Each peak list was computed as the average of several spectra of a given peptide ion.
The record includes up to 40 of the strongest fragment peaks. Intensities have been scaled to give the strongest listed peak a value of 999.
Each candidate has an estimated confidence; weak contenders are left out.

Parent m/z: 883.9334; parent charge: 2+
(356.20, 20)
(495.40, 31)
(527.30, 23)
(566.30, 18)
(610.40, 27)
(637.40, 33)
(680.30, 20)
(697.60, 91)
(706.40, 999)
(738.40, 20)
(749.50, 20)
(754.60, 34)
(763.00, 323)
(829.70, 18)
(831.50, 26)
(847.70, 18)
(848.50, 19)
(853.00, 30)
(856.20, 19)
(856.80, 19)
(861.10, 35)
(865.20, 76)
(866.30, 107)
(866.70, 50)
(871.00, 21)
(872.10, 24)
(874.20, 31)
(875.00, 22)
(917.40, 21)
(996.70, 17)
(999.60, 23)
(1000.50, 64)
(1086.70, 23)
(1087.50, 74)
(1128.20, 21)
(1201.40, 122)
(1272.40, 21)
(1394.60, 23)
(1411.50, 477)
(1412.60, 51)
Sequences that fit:
1. LEIPINSDFQDNAYK (confidence 0.99)
PTMs: none
Elemental formula: C79H119N19O27
Fragment annotation: b3 at 356.20, y4 at 495.40, b5 at 566.30, y5 at 610.40, y12-H2O^2+ at 697.60, y12^2+ at 706.40, y6 at 738.40, b7-H2O at 749.50, y13^2+ at 763.00, y8 at 1000.50, y9 at 1087.50, y10 at 1201.40, y12-NH3 at 1394.60, y12 at 1411.50, y12 M+1 at 1412.60

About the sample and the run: The sample material stems from Rattus norvegicus. Tandem mass spectra were obtained by CID. The fragment scans are low resolution (about ±0.5 m/z).